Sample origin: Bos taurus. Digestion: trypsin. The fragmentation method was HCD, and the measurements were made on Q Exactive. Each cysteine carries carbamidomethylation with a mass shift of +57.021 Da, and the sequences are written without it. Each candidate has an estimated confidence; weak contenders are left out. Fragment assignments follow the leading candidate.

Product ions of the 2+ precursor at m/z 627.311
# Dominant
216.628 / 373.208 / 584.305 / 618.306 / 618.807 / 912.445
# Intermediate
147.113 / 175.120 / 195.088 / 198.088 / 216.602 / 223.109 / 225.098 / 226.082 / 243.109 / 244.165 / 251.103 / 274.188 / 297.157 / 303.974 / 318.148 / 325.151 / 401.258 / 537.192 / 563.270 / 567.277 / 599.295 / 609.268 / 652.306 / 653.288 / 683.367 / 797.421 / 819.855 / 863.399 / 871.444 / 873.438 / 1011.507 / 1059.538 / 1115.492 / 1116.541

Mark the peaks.
y1 +K 147.113, y3 +PE 373.208, y5 +PN 584.305, y6 +V 683.367, y7 +N 797.421, y8 +D 912.445, y9 +V 1011.507, y10++ +N 563.270, b2 +QN 243.109, y5-NH3 567.277, b2-H2O 225.098, b2-NH3 226.082, b3-NH3 325.151, b6-H2O 652.306, b6-NH3 653.288, b8-H2O 863.399, prec-H2O++ 618.306, prec-NH3++ 618.807

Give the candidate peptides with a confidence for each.
QNVDNVPNPEK (confidence 99%)